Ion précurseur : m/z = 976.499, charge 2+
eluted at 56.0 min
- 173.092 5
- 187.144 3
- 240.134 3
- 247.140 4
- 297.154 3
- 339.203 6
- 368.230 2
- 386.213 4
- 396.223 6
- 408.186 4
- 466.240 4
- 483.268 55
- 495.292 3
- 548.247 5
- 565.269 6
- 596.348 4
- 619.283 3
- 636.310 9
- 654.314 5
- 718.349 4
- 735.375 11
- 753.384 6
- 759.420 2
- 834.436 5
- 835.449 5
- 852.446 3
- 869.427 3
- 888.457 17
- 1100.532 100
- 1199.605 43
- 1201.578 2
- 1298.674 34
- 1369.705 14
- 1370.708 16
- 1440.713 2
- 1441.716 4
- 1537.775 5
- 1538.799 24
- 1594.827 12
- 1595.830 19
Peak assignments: 386.213: y3, 483.268: y4, 596.348: y5, 759.420: y6, 888.457: y7, 1100.532: y9, 1199.605: y10, 1298.674: y11, 1369.705: y12, 1537.775: y14, 1594.827: y15, 173.092: b2, 654.314: b8, 753.384: b9, 852.446: b10, 466.240: y4-NH3, 565.269: b7-H2O, 636.310: b8-H2O, 735.375: b9-H2O, 834.436: b10-H2O, 240.134: int. PAA, 297.154: int. GPAA, 339.203: int. PAAV, 1370.708: y12 iso1, 1595.830: y15 iso1
Best hit: ATGQGPAAVVPDEYLPPNR, 99%
Modified residues: none | Explained intensity: 84% | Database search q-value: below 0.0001 | Source protein: RRM domain-containing protein (SMACR_03799, A0A8S9A352) | Location: 154-172 | Taxon: Sordaria macrospora | Residues the ladder does not order: A1-T2, G3-Q4, P6-A7, P11-D12, P17-R19

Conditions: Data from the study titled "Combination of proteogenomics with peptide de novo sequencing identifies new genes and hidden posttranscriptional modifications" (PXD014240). The biological source of the sample is Sordaria macrospora. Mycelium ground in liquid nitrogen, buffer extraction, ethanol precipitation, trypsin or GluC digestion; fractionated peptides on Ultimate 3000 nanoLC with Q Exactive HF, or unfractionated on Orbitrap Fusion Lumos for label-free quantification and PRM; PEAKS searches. Conditions of this sample: strain: R19027 (wild type); genotype: wild type; genome: PRJNA391581; material: mycelium; time: 7 days; medium: BMM liquid medium; method: trypsin digestion, pH 8. The peptides come from proteins digested with trypsin.